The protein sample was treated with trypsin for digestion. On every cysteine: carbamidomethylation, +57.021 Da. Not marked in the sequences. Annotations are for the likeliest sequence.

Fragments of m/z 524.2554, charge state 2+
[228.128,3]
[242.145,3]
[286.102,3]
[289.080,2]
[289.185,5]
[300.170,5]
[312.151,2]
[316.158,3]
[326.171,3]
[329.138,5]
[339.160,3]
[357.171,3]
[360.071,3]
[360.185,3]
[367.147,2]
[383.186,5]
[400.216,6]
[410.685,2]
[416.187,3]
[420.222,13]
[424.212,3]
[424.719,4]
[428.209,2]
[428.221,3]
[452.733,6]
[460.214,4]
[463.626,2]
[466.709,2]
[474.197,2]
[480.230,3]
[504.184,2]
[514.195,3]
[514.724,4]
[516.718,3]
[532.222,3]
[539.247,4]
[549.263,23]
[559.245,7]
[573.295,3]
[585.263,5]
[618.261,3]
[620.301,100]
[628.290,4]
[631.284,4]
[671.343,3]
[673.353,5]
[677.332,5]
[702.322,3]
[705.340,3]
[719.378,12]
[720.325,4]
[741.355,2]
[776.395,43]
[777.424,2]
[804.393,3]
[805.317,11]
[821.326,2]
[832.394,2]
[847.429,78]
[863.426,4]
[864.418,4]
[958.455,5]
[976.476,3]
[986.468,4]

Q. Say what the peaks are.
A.
y3 +AAK 289.185
y4 +M 420.222
y5 +E 549.263
y6 +A 620.301
y7 +V 719.378
y7²⁺ 360.185
y8 +G 776.395
y9 +A 847.429
y9²⁺ 424.212
y10 +E 976.476
b4 329.138
b5 +V 428.209
b7 +AE 628.290
y10-H2O 958.455
y10-NH3²⁺ 480.230
a5 400.216
internal EAGV 357.171

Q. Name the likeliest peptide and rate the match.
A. AEAGVAEMAAK
Conf.: 99%
Runners-up: nothing close

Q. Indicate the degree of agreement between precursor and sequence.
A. m/z (calc) = 524.2606; error = -9.9 ppm.

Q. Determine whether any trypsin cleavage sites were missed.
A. Missed cleavages: none.